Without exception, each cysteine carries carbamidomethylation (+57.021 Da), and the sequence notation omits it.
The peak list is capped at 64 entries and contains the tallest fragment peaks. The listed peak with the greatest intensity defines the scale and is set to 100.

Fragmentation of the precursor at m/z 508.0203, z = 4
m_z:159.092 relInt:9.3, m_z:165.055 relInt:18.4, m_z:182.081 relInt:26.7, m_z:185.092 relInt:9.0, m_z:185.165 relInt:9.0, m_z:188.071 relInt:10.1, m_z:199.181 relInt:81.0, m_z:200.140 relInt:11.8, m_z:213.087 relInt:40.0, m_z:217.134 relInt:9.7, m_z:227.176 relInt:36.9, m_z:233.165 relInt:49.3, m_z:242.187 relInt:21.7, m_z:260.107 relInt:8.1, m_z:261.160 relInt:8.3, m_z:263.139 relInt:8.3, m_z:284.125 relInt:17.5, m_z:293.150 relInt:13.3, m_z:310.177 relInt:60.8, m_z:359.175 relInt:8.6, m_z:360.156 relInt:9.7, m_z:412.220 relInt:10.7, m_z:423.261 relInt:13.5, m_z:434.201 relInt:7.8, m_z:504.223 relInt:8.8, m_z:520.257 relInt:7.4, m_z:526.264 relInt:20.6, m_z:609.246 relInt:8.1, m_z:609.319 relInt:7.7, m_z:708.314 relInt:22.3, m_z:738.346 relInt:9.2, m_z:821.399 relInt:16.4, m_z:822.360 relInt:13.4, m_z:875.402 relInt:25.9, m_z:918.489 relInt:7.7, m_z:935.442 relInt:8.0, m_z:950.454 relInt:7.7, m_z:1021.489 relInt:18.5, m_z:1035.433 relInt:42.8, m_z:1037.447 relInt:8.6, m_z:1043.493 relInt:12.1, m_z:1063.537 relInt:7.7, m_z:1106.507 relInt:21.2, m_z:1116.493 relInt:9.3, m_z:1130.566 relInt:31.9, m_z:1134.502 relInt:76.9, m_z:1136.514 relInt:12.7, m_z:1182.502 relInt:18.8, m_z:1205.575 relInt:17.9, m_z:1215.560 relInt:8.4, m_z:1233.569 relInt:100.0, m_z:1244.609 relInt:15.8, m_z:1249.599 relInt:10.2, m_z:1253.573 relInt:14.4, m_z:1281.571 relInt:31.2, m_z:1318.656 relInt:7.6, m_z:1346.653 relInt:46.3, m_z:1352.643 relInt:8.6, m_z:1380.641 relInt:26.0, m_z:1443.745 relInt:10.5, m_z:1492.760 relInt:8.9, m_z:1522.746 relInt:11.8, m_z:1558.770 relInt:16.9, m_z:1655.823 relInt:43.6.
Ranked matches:
1) ILFPDAKNPDHCVVIKY (confidence 99%)
PTMs: only the fixed ones | Mass error: +0.9 ppm | Bond coverage: 10 of 16 | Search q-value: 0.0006 | Peptide ends: one end was not made by the enzyme
Interpreted peaks: 182.081 = y1 | 199.181 = a2 | 227.176 = b2 | 284.125 = internal PDA | 293.150 = y2-17 | 310.177 = y2 | 359.175 = internal CVV | 360.156 = internal FPD | 412.220 = internal PDAK | 423.261 = y3 | 520.257 = y13^3 | 526.264 = internal PDAKN | 609.246 = internal PDHCV | 708.314 = internal PDHCVV | 918.489 = y7 | 1130.566 = y9 | 1244.609 = y10 | 1443.745 = y12 | 1558.770 = y13 | 1655.823 = y14

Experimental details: Organism: Caenorhabditis elegans. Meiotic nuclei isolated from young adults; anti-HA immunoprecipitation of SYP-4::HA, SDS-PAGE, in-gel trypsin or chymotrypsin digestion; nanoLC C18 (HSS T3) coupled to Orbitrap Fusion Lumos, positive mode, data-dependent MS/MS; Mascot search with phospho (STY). Sample conditions: strain: syp-4::ha(ie29); gfp::cosa-1(meIs8); genotype: HA-tagged SYP-4, GFP-tagged COSA-1; material: meiotic nuclei from germline; time: young adult (48 hours after L1); medium: peptone-enriched nematode growth medium with E. coli OP50; treatment: bait: anti-HA antibody (SYP-4::HA); extract: anti-HA immunoprecipitation, in-gel digestion. Enzyme used for proteolysis: chymotrypsin.